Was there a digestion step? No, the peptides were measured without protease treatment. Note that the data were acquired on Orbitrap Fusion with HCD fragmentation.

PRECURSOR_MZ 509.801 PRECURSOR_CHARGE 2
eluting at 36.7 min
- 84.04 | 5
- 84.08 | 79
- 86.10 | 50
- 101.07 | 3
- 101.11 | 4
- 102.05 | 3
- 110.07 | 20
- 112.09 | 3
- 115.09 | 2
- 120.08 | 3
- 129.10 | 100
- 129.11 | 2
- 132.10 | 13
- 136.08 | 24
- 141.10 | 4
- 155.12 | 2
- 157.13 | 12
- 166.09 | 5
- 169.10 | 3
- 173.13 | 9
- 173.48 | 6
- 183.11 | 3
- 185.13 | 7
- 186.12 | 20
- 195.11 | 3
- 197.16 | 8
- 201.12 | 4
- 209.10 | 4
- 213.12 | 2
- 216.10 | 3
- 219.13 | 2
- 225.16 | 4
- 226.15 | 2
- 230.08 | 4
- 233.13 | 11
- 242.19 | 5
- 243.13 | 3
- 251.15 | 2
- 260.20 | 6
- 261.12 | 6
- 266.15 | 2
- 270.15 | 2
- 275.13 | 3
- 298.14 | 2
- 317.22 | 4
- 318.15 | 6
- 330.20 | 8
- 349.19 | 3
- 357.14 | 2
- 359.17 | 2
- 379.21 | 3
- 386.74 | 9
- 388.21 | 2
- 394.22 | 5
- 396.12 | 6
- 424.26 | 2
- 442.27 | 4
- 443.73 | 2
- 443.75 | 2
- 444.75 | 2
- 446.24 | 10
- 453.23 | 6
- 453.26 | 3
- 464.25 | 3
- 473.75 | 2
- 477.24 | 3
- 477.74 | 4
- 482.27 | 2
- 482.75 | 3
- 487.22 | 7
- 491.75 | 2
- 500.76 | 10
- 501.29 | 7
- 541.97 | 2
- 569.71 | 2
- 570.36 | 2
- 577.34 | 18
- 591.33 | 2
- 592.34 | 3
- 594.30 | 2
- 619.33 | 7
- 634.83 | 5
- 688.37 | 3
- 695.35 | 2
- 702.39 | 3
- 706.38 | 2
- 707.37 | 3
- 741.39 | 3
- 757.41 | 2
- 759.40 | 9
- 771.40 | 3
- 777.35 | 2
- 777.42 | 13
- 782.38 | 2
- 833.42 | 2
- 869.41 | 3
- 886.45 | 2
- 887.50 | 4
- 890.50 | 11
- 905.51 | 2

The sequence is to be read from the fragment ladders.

Precursor at m/z 509.801 and 2+, hence neutral mass 1017.587 Da.

y ladder as read from the C-terminus, with water plus a proton (19.018) as the base:
y1 132.10: +113.08 = L/I
y2 260.20: +128.10 = K
y3 317.22: +57.02 = G
y5 577.34: +260.12 = possibly L/I + M(+15.99), or P + Y (order not shown)
y6 706.38: +129.04 = E
y7 777.42: +71.04 = A
y8 890.50: +113.08 = L/I
Last y ion to MH+: 128.09 = K

b ladder, starting at 1.007 for a proton, read from the N-terminus:
b2 242.19: +241.18 = possibly K + L/I (order not shown)
b4 442.27: +200.08 = possibly A + E, or C + P (order not shown)
b6 702.39: +260.12 = possibly L/I + M(+15.99), or P + Y (order not shown)
b7 759.40: +57.01 = G
b8 887.50: +128.10 = K
Final b -> MH+ less water: 113.08 = L/I

Reading, N- to C-terminus: KLAE[260.12]GKL (unresolved stretches are given as masses). Mass does not tell L from I, so L stands for either.

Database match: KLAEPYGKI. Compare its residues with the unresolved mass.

260.12 Da is PY, whose residues add up to 260.116.
Peptide mass: 1017.586 Da (calculated).

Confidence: high
Marked peaks:
ion	m/z
y1	132.10
y2	260.20
y3	317.22
y5	577.34
y6	706.38
y7	777.42
y8	890.50
b2	242.19
b4	442.27
b6	702.39
b7	759.40
b8	887.50
y6-H2O	688.37
b2-NH3	225.16
b4-H2O	424.26
b4-NH3^2	213.12
b7-H2O	741.39
a1	101.11
p-NH3^2	501.29
int(AEP)	298.14
int(PYG)	318.15
int(YGK)	349.19
int(PYGK)	446.24
Imm-E-H2O	84.04
Imm-K-NH3	84.08
Imm-L/I	86.10
Imm-E	102.05
Imm-Y	136.08